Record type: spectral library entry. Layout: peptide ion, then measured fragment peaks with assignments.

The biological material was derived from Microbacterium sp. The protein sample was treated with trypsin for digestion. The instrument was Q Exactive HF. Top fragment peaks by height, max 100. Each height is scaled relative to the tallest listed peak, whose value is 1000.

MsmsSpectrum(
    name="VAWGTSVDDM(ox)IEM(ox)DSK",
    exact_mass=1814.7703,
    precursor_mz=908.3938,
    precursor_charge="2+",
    peak_list=[(129.103, 35, "y1-H2O"), (130.065, 103), (132.081, 95), (143.118, 99, "a2"), (147.113, 33, "y1"), (159.078, 46, "internal GT"), (159.092, 1000, "imm W"), (171.113, 89, "b2"), (187.087, 55), (230.129, 34, "internal AW-CO"), (234.145, 141, "y2"), (244.108, 123, "internal WG"), (258.124, 36, "internal AW"), (349.169, 42, "y3"), (414.211, 95, "b4"), (496.205, 43, "y4"), (625.250, 94, "y5"), (821.378, 32), (936.406, 37), (987.431, 30), (1000.403, 46, "y8"), (1051.421, 139, "y9-CH4SO"), (1115.423, 211, "y9"), (1150.480, 54), (1214.495, 44, "y10"), (1237.529, 118, "y11-CH4SO"), (1301.512, 143, "y11"), (1338.576, 35, "y12-CH4SO"), (1395.589, 184, "y13-CH4SO"), (1402.561, 40, "y12"), (1459.597, 114, "y13")]
)
Confidence in the match: 99%

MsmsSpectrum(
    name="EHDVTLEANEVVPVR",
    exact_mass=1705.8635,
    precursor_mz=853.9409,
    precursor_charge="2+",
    peak_list=[(129.102, 435), (175.119, 225, "y1"), (185.165, 179), (187.071, 131), (213.161, 206), (221.104, 220), (249.099, 712, "b2-H2O"), (253.093, 132, "internal HD"), (258.110, 117), (267.108, 866, "b2"), (364.127, 766, "b3-H2O"), (371.240, 759, "y3"), (382.135, 670, "b3"), (435.196, 171), (463.193, 210, "b4-H2O"), (481.202, 131, "b4"), (546.224, 116), (564.238, 138, "b5-H2O"), (569.387, 122), (605.178, 118), (883.498, 334, "y8"), (1012.545, 192, "y9"), (1013.553, 359), (1125.611, 199, "y10"), (1126.637, 372), (1226.675, 389, "y11"), (1227.670, 1000), (1326.743, 356), (1440.761, 178, "y13"), (1441.785, 893)]
)
Confidence in the match: 99%